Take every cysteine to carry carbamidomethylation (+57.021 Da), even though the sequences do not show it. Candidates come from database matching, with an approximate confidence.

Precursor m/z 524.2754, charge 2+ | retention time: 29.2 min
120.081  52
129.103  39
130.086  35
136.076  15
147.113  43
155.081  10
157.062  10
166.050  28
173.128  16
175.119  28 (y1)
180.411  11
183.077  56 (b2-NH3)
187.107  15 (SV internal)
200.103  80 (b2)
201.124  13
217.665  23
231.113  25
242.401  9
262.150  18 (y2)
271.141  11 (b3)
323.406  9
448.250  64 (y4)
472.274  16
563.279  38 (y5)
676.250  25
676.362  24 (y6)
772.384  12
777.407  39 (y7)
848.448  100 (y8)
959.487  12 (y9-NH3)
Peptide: AQATLDSVSR (confidence 0.99)
PTMs: none; Chemical formula: C42H74N14O17; Share of listed intensity explained: 55%; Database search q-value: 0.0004; Protein match: 26S proteasome regulatory subunit 4 homolog (MTS2, A0A229W9P5); Organism: Aspergillus fumigatus; Neutral mass: 1046.536 Da; Residues whose order the peaks leave open: A1-Q2, S7-V8

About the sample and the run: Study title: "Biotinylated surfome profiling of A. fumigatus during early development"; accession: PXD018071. Sample: Aspergillus fumigatus CEA10. Sample conditions: strain: CEA10; extract: SDS buffer extract. Enzymatic digestion was performed using trypsin. The instrument in this experiment was Q Exactive HF.